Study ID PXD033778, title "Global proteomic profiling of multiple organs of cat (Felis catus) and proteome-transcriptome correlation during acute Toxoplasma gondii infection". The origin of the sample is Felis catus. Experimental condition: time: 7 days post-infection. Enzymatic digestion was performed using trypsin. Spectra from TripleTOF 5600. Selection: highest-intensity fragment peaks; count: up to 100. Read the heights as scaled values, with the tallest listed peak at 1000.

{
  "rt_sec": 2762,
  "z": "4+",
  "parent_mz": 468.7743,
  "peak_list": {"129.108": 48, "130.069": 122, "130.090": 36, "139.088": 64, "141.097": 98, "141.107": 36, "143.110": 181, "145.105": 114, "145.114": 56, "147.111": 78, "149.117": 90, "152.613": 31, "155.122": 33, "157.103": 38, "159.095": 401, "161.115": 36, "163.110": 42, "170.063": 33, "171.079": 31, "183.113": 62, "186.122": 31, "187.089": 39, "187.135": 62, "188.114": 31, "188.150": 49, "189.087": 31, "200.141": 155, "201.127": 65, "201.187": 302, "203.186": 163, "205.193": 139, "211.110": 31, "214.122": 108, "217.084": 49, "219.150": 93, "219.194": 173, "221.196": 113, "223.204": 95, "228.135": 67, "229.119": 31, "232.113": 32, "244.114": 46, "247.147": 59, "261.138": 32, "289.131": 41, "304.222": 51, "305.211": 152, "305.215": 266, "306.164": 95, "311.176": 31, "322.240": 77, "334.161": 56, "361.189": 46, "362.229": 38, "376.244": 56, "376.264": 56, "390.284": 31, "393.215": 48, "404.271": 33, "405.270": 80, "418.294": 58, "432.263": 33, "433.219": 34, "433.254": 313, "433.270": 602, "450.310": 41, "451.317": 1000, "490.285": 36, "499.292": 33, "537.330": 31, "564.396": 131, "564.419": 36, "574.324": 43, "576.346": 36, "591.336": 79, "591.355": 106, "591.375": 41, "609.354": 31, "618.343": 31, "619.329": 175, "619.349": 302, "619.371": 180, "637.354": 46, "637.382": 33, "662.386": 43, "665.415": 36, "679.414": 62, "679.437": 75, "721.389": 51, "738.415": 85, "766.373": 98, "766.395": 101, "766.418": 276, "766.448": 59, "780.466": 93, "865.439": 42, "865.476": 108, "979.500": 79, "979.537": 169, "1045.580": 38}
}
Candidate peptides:
1. [iTRAQ8plex]-QWFVNITDIK[iTRAQ8plex]: high, 99%
Mass error: -4.6 ppm
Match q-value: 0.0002
Source protein: isoleucine--tRNA ligase (IARS2, A0ABI7W322)
Location: 507-516
Precursor neutral mass: 1871.068 Da
Stretches of unproven order: none
Peak labels:
159.10,immonium W
305.21,tag ion
361.19,internal-FVN
405.27,a1
433.27,b1
451.32,y1
564.40,y2
591.36,a2
619.35,b2
679.44,y3
738.42,a3
766.42,b3
780.47,y4
865.48,b4
979.54,b5